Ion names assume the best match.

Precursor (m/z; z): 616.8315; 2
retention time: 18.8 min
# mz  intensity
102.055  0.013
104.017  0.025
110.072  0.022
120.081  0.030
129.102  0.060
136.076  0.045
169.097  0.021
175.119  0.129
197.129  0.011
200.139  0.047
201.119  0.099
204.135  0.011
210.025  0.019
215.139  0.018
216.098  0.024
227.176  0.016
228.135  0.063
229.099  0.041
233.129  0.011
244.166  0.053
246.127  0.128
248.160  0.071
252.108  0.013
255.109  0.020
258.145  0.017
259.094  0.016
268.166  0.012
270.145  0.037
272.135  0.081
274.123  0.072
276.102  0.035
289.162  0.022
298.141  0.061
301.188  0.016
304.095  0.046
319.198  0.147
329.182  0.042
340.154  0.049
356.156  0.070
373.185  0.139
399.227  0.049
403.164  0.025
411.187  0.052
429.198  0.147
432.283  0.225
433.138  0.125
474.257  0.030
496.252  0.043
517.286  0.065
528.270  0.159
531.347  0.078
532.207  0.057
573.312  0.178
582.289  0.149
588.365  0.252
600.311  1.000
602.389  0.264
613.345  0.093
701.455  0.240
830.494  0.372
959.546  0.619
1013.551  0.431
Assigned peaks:
* 248.160 = y2
* 319.198 = y3
* 432.283 = y4
* 531.347 = y5
* 602.389 = y6
* 701.455 = y7
* 830.494 = y8
* 959.546 = y9
* 274.123 = b2
* 403.164 = b3
* 532.207 = b4
* 129.102 = y1-H2O
* 301.188 = y3-H2O
* 246.127 = a2
* 429.198 = int EEVA
* 433.138 = int C(+71.04)EE
* 102.055 = immonium E
Top hit: VC(+71.04)EEVAVIATK - 75%; alternatively something else - 25%
Neutral mass: 1231.648 Da

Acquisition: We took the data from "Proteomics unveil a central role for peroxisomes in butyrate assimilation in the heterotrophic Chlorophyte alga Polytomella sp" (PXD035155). Species: Polytomella sp. SAG 198.80. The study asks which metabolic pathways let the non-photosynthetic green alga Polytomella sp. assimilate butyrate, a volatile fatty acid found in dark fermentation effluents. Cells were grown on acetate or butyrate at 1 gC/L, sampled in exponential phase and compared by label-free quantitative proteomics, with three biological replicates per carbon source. Experimental condition: strain: SAG 198.80; material: cells; medium: HBP medium with butyrate (1 gC/L); time: exponential growth phase. Proteins were digested with trypsin. Spectra were acquired on Q Exactive HF.